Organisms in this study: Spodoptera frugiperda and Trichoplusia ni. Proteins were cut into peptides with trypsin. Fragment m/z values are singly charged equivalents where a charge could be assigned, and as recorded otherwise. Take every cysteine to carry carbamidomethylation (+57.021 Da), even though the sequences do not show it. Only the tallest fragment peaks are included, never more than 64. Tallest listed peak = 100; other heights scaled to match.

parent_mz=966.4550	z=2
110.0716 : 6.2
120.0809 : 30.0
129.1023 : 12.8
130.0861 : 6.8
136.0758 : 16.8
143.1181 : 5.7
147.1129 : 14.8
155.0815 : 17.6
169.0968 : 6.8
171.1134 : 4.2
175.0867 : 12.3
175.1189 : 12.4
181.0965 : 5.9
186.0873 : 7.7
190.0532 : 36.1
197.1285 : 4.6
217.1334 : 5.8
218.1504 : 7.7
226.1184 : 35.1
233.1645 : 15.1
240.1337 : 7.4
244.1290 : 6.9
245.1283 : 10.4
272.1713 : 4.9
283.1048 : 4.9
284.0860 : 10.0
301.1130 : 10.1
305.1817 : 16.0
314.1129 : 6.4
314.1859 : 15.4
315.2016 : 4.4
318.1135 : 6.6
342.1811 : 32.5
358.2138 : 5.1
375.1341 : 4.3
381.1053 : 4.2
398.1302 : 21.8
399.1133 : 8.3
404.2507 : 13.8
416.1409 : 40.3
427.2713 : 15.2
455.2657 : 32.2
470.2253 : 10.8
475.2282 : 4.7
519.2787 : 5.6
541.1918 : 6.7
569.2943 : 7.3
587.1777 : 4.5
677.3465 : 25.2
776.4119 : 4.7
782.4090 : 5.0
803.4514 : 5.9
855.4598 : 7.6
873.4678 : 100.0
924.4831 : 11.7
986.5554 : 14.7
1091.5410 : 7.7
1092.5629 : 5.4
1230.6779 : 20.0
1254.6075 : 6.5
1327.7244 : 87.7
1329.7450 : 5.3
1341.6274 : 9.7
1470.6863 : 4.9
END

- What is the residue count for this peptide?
  Its length is 18 residues.

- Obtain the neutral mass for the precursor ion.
  1930.895 Da = 2 × (m/z − 1.00728).

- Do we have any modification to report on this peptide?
  Yes. Modification(s): acetylation on the N-terminus and oxidation on M1.

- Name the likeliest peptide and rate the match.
  (ac)-M(ox)QGDDPPFLPVGTDVSAK
Assignment confidence: 0.99
Lower-ranked matches: none

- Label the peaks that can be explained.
  873.4678  y9
1327.7244  y13
416.1409  internal QGDD
190.0532  b1
342.1811  internal PPF
455.2657  internal PPFL
120.0809  F immonium
677.3465  y7
1230.6779  y12
305.1817  y3
147.1129  y1
986.5554  y10
404.2507  y4
129.1023  y1-H2O
470.2253  internal PVGTD
245.1283  internal PF
301.1130  internal QGD
218.1504  y2
186.0873  internal QG
855.4598  y9-H2O
569.2943  internal PVGTDV
130.0861  y1-NH3
541.1918  b5-CH4SO
318.1135  b2
217.1334  internal PF-CO
519.2787  y5
358.2138  internal PFL
776.4119  y8
197.1285  internal PV
587.1777  b5-H2O
375.1341  b3